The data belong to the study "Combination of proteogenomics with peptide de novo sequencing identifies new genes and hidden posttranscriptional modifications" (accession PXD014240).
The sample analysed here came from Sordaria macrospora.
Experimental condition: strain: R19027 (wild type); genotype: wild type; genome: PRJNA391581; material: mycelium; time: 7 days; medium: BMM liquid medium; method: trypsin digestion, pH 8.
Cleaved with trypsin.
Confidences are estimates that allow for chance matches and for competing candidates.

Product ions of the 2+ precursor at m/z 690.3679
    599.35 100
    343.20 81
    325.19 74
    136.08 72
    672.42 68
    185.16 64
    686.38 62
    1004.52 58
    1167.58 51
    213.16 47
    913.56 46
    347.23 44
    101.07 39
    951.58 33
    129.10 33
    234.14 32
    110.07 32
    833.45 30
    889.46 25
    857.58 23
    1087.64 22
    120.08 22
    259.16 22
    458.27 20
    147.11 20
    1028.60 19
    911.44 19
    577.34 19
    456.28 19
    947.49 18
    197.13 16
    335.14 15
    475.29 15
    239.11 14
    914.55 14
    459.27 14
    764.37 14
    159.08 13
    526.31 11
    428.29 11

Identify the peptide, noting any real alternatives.
VLYGNFSPGGAVAK (99%)

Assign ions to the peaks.
120.08: imm(F)
129.10: y1-H2O
136.08: imm(Y)
147.11: y1
185.16: a2
213.16: b2
335.14: internal YGN
599.35: y7
686.38: y8
764.37: b7-NH3
833.45: y9
947.49: y10
1004.52: y11
1167.58: y12

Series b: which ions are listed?
b2.

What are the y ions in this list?
y1, y7, y8, y9, y10, y11 and y12.